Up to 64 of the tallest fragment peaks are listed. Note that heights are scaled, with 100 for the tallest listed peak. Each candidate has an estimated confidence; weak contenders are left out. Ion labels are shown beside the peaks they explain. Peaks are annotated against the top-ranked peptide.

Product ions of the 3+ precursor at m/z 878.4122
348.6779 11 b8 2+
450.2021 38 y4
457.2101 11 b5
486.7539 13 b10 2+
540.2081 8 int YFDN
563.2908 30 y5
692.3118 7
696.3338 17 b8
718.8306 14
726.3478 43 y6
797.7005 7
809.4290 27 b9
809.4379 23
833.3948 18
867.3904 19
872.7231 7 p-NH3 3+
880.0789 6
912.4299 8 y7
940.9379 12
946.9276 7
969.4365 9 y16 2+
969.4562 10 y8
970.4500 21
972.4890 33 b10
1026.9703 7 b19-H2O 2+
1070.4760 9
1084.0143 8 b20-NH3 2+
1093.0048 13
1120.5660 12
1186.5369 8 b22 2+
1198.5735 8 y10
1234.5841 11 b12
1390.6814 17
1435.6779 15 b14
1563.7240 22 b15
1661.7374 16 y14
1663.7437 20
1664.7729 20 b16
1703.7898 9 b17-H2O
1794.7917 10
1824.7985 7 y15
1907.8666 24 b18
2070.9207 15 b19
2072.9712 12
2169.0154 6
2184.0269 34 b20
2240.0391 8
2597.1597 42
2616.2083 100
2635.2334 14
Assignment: RGGGEPAAIYFDNSQTGWYLGMDK
Confidence in the match: 0.99
Molecular formula: C117H169N31O37S | Error: +5.0 ppm | Share of listed intensity explained: 54% | Specificity: one end was not made by the enzyme | Order taken from the database: R1-E5, P6-A8, F11-D12, N13-S14, G21-M22, D23-K24

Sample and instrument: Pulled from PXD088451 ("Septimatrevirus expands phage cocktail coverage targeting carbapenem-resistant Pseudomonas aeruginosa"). Proteolysis was carried out with trypsin. Data acquired on timsTOF HT.